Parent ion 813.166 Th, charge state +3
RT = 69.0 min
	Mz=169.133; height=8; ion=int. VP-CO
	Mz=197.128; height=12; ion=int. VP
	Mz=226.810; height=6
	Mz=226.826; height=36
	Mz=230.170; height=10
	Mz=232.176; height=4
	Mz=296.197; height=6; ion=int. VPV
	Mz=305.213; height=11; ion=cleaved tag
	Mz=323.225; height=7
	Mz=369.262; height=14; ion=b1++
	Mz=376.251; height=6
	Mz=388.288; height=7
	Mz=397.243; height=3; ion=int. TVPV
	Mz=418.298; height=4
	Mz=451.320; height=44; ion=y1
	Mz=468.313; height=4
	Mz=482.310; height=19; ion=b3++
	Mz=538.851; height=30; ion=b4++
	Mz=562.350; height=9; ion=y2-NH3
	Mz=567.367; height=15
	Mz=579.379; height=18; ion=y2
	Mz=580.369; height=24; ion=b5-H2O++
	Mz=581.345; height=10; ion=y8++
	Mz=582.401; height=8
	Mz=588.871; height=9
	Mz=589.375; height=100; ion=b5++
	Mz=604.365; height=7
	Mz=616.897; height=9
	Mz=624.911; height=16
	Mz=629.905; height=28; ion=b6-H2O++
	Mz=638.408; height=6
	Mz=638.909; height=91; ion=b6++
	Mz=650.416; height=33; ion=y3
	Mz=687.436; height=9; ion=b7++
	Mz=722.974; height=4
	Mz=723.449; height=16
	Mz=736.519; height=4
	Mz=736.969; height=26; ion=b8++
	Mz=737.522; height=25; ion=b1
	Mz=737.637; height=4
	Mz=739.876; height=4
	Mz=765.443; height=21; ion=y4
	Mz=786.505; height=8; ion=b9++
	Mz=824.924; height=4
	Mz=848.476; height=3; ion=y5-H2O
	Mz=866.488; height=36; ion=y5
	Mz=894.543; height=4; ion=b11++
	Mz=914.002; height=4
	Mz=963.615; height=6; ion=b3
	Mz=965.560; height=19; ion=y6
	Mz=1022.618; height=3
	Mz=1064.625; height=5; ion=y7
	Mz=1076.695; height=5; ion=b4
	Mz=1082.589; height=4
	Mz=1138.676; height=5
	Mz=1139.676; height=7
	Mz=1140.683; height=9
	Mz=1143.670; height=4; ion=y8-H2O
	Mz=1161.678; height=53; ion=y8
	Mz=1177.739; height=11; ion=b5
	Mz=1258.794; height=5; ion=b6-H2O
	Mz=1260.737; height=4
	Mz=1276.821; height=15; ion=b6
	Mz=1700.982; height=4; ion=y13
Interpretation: [+304.2071]-K[+304.2071]PEITVPVVTDAQK[+304.2071] [99%]
Calculated monoisotopic mass: 2436.4773 Da
Matched intensity: 76%
Bonds covered: 12 of 13
Order not shown by the fragments: P2-E3

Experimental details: Proteolytic enzyme: trypsin. Measurements were performed with Orbitrap Fusion Lumos as the instrument.